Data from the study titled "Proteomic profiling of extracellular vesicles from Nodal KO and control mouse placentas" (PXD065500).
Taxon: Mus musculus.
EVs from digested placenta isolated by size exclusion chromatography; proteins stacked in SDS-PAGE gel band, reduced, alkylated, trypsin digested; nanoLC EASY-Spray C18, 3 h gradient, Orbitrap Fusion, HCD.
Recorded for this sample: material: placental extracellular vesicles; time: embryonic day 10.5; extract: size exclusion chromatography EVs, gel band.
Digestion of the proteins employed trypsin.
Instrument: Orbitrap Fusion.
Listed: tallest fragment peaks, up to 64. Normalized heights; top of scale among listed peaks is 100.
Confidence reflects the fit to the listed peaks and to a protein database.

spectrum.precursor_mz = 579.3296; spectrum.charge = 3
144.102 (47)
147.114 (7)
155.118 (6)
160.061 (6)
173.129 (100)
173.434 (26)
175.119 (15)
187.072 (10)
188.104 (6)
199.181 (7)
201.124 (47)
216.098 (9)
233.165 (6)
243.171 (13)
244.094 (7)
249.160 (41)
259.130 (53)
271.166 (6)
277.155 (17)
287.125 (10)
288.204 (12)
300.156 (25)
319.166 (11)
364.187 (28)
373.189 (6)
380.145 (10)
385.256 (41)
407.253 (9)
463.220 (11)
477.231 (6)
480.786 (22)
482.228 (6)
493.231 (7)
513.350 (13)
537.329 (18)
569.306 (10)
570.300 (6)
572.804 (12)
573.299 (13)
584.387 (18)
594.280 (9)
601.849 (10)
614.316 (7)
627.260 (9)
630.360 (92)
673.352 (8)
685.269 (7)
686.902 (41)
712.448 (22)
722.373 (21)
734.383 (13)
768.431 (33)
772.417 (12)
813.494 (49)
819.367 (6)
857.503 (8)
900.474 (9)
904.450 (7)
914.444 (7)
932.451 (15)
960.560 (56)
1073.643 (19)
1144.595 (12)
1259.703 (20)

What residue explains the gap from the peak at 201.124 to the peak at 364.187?
The residue mass of tyrosine (Y) is 163.063, which matches the gap of 163.063.

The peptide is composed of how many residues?
15 amino acid residues.

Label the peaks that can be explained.
y1 175.119, y2 288.204, y3 385.256, y4 513.350, y5 584.387, y6 712.448, y7 813.494, y7++ 407.253, y8 960.560, y8++ 480.786, y9 1073.643, y9++ 537.329, y10++ 601.849, y11 1259.703, y11++ 630.360, y12++ 686.902, y13++ 768.431, b2 201.124, b3 364.187, a2 173.129, internal GE 187.072, internal LY-CO 249.160, internal LY 277.155, internal LGE 300.156, internal YLGE 463.220

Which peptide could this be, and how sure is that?
SLYLGEIFTQAKPLR
Confidence: 0.99

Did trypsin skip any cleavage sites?
None.

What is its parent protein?
UDP-GlcNAc:betaGal beta-1,3-N-acetylglucosaminyltransferase 8 (B3gnt8, Q8R3I9), residues 262 to 276.